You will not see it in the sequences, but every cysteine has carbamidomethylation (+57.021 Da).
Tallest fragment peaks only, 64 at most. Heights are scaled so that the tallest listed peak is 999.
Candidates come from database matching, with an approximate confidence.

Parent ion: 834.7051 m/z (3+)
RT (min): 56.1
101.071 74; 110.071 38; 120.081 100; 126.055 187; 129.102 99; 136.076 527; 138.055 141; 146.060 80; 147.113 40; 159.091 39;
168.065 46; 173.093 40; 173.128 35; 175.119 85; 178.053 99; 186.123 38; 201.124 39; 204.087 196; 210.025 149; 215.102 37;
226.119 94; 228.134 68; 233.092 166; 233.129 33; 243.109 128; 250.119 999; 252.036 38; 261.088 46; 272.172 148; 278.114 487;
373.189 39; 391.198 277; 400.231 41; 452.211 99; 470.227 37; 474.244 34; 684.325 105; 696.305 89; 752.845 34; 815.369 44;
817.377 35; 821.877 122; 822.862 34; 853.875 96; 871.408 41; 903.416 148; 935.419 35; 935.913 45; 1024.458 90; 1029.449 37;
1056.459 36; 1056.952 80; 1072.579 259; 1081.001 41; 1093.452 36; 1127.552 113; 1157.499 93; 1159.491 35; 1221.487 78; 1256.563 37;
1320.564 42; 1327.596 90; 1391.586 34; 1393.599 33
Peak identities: y1 (175.119); y2 (272.172); y3 (400.231); y5 (684.325); y6 (815.369); y8 (1093.452); y9 (1221.487); y10 (1320.564); y11 (1391.586); y11++ (696.305); y12++ (752.845); y14++ (853.875); y15++ (935.419); y17++ (1056.459); b2 (278.114); b3 (391.198); y8-CH4SO (1029.449); y9-CH4SO (1157.499); y10-CH4SO (1256.563); y14-CH4SO++ (821.877); y15-CH4SO++ (903.416); y17-CH4SO++ (1024.458); b2-NH3 (261.088); b3-H2O (373.189); a2 (250.119); internal-QP (226.119); internal-IN (228.134); internal-NQ (243.109); Q immonium (101.071); H immonium (110.071); Y immonium (136.076); y15++ isotope (935.913); y17++ isotope (1056.952)
Possible sequences:
* NYINQYSDIAVQM[Oxidation]MMHM[Oxidation]QPR - tentative
* NYINQYSDIAVQMM[Oxidation]MHM[Oxidation]QPR - tentative

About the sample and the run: The sample analysed here came from Felis catus. Conditions of this sample: strain: domestic short hair; material: kidney; health: AA amyloidosis with renal failure; setting: animal shelter. Proteolysis: trypsin. The peptide ions were fragmented by HCD; the mass spectrometer was Q Exactive.